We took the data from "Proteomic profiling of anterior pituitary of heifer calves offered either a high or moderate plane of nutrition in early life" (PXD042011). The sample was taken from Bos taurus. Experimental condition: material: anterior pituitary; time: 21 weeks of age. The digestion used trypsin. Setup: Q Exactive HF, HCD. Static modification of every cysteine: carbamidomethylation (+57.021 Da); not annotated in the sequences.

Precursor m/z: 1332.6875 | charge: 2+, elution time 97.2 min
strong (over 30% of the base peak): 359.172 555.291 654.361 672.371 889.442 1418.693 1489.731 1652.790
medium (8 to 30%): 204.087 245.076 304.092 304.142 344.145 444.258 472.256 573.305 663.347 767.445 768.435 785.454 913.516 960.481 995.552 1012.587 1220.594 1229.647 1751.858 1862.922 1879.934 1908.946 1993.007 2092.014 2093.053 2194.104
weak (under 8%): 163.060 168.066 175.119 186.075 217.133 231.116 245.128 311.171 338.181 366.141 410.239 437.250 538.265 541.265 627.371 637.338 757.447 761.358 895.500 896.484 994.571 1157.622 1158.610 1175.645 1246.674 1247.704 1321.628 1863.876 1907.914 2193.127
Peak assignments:
  175.119 y(1)+ +R
  338.181 y(2)+ +Y
  437.250 y(3)+ +V
  663.347 y(5)+ +PE
  889.442 y(7)+ +PE
  960.481 y(8)+ +A
  1220.594 y(10)+ +PY
  1321.628 y(11)+ +T
  1418.693 y(12)+ +P
  1489.731 y(13)+ +A
  1652.790 y(14)+ +Y
  1751.858 y(15)+ +V
  1879.934 y(16)+ +Q
  1993.007 y(17)+ +I
  2193.127 y(19)+ +TV
  245.128 b(2)+ +PF
  359.172 b(3)+ +N
  472.256 b(4)+ +L
  573.305 b(5)+ +T
  672.371 b(6)+ +V
  785.454 b(7)+ +I
  913.516 b(8)+ +Q
  1012.587 b(9)+ +V
  1175.645 b(10)+ +Y
  1246.674 b(11)+ +A
  1862.922 y(16)-NH3+
  555.291 b(5)-H2O+
  654.361 b(6)-H2O+
  767.445 b(7)-H2O+
  768.435 b(7)-NH3+
  895.500 b(8)-H2O+
  896.484 b(8)-NH3+
  994.571 b(9)-H2O+
  995.552 b(9)-NH3+
  1157.622 b(10)-H2O+
  1158.610 b(10)-NH3+
  1229.647 b(11)-NH3+
  217.133 a(2)+
  444.258 a(4)+
Peptide matches:
1. PFNLTVIQVYAPTPYAPEPEVYR - 99%
Theoretical neutral mass: 2663.3635 Da
Precursor mass error: -1.2 ppm
Explained intensity: 81%
Bond coverage: 18 of 22
Observed mass: 2663.360 Da